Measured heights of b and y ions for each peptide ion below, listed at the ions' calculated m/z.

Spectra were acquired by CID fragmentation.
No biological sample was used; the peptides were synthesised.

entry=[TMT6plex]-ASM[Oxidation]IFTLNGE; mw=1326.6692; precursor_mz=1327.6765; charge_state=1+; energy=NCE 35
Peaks
(388.24 60) [b2]
(533.26 10) [y5]
(535.27 160) [b3]
(648.36 270) [b4]
(680.33 20) [y6]
(793.41 10) [y7]
(795.43 480) [b5]
(896.47 609) [b6]
(1009.56 829) [b7]
(1027.48 20) [y9]
(1123.60 999) [b8]
(1180.62 380) [b9]
$$$$

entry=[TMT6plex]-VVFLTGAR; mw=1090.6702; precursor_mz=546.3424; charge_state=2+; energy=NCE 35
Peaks
(175.12 170) [y1]
(303.18 40) [y3]
(329.24 549) [b1]
(404.23 90) [y4]
(428.31 350) [b2]
(517.31 150) [y5]
(575.38 330) [b3]
(664.38 430) [y6]
(688.46 400) [b4]
(763.45 999) [y7]
(789.51 290) [b5]
(846.53 270) [b6]
(917.57 430) [b7]
$$$$

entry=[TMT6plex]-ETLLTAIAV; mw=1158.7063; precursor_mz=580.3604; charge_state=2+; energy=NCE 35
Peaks
(189.12 143) [y2]
(302.21 285) [y3]
(686.43 143) [b4]
(858.51 999) [b6]
(971.60 713) [b7]
$$$$

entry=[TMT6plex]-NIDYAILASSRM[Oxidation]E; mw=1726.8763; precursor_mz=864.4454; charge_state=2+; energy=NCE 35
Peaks
(344.21 128) [b1]
(457.30 102) [b2]
(572.32 999) [b3]
(625.26 51) [y5]
(696.30 77) [y6]
(717.40 435) [b11++]
(735.39 128) [b4]
(790.92 128) [b12++]
(806.42 230) [b5]
(809.38 102) [y7]
(919.51 359) [b6]
(922.47 51) [y8]
(993.50 77) [y9]
(1032.59 256) [b7]
(1103.63 205) [b8]
(1156.57 487) [y10]
(1190.66 51) [b9]
(1271.59 102) [y11]
(1384.68 51) [y12]
$$$$

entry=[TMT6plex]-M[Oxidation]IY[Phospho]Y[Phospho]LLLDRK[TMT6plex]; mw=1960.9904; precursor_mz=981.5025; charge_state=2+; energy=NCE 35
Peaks
(376.28 599) [y1]
(377.21 180) [b1]
(437.29 20) [y5++]
(490.29 150) [b2]
(532.38 999) [y2]
(647.40 330) [y3]
(733.32 100) [b3]
(736.86 60) [y8++]
(760.49 230) [y4]
(793.40 50) [y9++]
(873.57 360) [y5]
(986.66 30) [y6]
(1089.43 160) [b5]
(1202.52 230) [b6]
(1315.60 190) [b7]
(1430.63 659) [b8]
(1472.72 90) [y8]
(1585.80 120) [y9]
(1586.73 110) [b9]
$$$$

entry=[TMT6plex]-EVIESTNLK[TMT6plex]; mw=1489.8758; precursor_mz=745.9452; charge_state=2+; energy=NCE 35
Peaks
(359.21 749) [b1]
(376.28 375) [y1]
(458.28 624) [b2]
(489.36 250) [y2]
(571.37 624) [b3]
(603.40 250) [y3]
(700.41 999) [b4]
(704.45 375) [y4]
(787.44 250) [b5]
(791.48 874) [y5]
(888.49 125) [b6]
(920.53 749) [y6]
(1002.53 250) [b7]
(1033.61 749) [y7]
(1115.61 375) [b8]
(1132.68 624) [y8]
$$$$

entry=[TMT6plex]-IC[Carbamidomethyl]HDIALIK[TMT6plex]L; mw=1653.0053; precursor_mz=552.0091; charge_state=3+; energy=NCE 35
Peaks
(320.68 14) [b3++]
(378.19 383) [b4++]
(434.73 438) [b5++]
(470.25 999) [b6++]
(489.36 328) [y2]
(503.28 14) [b2]
(526.79 671) [b7++]
(583.33 192) [b8++]
(602.44 301) [y3]
(640.34 27) [b3]
(715.53 164) [y4]
(755.37 27) [b4]
(786.57 178) [y5]
(899.65 27) [y6]
$$$$

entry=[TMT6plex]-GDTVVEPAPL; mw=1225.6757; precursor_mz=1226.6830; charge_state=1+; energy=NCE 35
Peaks
(402.22 90) [b2]
(503.27 100) [b3]
(602.33 270) [b4]
(701.40 380) [b5]
(830.45 999) [b6]
(927.50 100) [b7]
(998.54 529) [b8]
(1095.59 20) [b9]
$$$$

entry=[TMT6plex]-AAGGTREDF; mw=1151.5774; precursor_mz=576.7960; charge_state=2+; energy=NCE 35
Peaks
(301.21 40) [b1]
(372.24 100) [b2]
(429.27 30) [b3]
(436.74 60) [b7++]
(486.29 30) [b4]
(494.26 999) [b8++]
(587.34 30) [b5]
(724.33 10) [y6]
(781.35 40) [y7]
(852.38 70) [y8]
$$$$

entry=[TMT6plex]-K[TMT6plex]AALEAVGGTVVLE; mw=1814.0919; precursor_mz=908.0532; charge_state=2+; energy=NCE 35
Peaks
(571.37 130) [b7++]
(587.43 20) [b1]
(599.88 60) [b8++]
(628.39 40) [b9++]
(658.47 10) [b2]
(674.37 30) [y7]
(678.92 250) [b10++]
(728.45 330) [b11++]
(729.50 280) [b3]
(773.44 10) [y8]
(777.98 999) [b12++]
(834.53 380) [b13++]
(842.59 40) [b4]
(844.48 30) [y9]
(971.63 50) [b5]
(1042.67 50) [b6]
(1141.73 140) [b7]
(1198.76 30) [b8]
(1228.68 10) [y13]
(1255.78 20) [b9]
(1356.83 30) [b10]
(1455.89 30) [b11]
(1554.96 10) [b12]
$$$$

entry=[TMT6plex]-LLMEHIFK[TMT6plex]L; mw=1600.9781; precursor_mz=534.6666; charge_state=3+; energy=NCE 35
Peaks
(427.24 999) [b5++]
(443.79 60) [y5++]
(456.34 20) [b2]
(483.79 280) [b6++]
(489.36 140) [y2]
(557.32 50) [b7++]
(587.38 30) [b3]
(636.43 559) [y3]
(716.42 220) [b4]
(749.51 160) [y4]
(853.48 90) [b5]
$$$$

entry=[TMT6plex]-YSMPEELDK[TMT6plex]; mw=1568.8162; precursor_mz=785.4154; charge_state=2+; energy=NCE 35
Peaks
(367.22 10) [y4++]
(376.28 869) [y1]
(393.23 170) [b1]
(480.27 390) [b2]
(491.30 80) [y2]
(589.30 40) [y8++]
(604.39 210) [y3]
(611.31 490) [b3]
(708.36 130) [b4]
(733.43 310) [y4]
(837.40 130) [b5]
(862.47 60) [y5]
(959.52 999) [y6]
(966.44 210) [b6]
(1079.53 100) [b7]
(1090.57 160) [y7]
(1177.60 340) [y8]
(1194.56 729) [b8]
$$$$